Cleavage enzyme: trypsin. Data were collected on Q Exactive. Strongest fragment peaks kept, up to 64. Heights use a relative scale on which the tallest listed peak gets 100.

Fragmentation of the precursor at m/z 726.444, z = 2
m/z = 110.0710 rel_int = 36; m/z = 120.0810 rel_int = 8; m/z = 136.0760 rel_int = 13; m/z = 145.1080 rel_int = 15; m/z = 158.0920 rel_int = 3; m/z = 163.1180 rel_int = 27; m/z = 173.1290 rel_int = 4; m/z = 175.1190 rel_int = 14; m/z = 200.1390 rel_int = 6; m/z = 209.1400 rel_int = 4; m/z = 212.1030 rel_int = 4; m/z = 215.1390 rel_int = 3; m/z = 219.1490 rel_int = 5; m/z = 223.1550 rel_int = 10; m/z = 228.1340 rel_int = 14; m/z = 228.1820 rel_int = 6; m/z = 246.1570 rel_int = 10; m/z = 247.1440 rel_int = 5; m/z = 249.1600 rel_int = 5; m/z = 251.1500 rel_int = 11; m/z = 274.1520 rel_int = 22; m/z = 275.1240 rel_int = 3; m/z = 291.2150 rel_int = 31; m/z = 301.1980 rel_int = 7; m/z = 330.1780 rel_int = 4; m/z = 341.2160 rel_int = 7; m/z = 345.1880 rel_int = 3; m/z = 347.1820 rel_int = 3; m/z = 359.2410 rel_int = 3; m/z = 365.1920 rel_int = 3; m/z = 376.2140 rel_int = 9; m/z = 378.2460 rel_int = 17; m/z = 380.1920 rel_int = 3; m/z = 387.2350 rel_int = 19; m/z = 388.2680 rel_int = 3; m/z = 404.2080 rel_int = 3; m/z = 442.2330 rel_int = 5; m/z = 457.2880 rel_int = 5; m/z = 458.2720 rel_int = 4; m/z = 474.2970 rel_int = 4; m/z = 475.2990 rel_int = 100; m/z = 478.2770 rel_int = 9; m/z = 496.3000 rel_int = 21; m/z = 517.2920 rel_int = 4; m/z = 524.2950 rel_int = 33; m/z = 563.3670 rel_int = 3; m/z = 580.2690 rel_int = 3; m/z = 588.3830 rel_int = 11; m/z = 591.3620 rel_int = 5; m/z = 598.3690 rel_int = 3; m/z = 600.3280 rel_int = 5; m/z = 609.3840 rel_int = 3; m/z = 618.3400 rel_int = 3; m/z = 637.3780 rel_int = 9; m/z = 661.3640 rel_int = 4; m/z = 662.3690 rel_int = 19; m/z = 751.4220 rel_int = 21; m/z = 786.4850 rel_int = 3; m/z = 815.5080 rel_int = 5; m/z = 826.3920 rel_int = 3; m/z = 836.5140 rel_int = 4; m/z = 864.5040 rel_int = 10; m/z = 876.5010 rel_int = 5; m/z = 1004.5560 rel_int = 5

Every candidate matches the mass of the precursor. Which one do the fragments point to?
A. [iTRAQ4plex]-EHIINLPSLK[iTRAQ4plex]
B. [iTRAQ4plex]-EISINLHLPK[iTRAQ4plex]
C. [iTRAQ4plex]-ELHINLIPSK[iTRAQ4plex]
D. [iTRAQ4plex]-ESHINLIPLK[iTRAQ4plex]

C: [iTRAQ4plex]-ELHINLIPSK[iTRAQ4plex]. Count of matched b and y ions: 9 for A, 4 for B, 12 for C and 2 for D.

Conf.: 99%
Peak identities:
291.2150	y1
378.2460	y2
475.2990	y3
588.3830	y4
815.5080	y6
274.1520	b1
387.2350	b2
524.2950	b3
637.3780	b4
751.4220	b5
376.2140	b5 2+
864.5040	b6
457.2880	y3-H2O
458.2720	y3-NH3
246.1570	a1
359.2410	a2
496.3000	a3
609.3840	a4
836.5140	a6
200.1390	internal IN-CO
223.1550	internal LH-CO
228.1340	internal IN
251.1500	internal LH
341.2160	internal INL
365.1920	internal HIN
478.2770	internal LHIN
110.0710	imm. H
145.1080	whole tag